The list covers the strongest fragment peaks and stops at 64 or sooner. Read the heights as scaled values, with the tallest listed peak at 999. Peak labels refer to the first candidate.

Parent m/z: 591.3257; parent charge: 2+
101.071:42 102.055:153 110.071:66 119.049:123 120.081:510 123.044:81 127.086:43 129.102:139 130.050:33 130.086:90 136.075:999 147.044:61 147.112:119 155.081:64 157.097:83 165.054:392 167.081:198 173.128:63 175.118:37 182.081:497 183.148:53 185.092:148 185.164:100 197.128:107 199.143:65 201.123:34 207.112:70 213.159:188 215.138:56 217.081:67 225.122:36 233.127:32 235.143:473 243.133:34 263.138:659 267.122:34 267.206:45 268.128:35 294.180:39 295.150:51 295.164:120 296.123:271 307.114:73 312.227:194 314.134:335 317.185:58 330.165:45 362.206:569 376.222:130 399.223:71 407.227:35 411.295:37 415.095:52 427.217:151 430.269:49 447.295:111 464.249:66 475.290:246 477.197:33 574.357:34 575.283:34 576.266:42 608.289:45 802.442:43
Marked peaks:
ion	m/z
y1	182.081
y2	295.164
y5	608.289
b2	263.138
b3	362.206
b4	475.290
b5	574.357
a2	235.143
a4	447.295
PS-28 internal	157.097
PS-18 internal	167.081
PS internal	185.092
VL-28 internal	185.164
VP internal	197.128
VV internal	199.143
VL internal	213.159
EL-28 internal	215.138
SE internal	217.081
EL-18 internal	225.122
EL internal	243.133
PSE-18 internal	296.123
VVL internal	312.227
PSE internal	314.134
SEL internal	330.165
VVLV internal	411.295
PSEL internal	427.217
E immonium	102.055
Y immonium	136.075
What it could be: {"YVVLVPSELY": 0.99}
Error: -1.0 ppm | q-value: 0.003 | Observed mass: 1180.637 Da | Order taken from the database: Y1-V2, P6-E8

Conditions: Source species: Rattus norvegicus. The study defines the protein composition of scent marks deposited by female rats and compares it with voided urine and clitoral gland extracts to identify the tissue origin of scent proteins. Samples come from Brown Norway and Wistar Han laboratory females and from wild-caught females, and were analysed by label-free quantitative proteomics. Conditions of this sample: method: nanoLC-MS/MS, data-dependent acquisition, label-free. Proteins were digested with trypsin.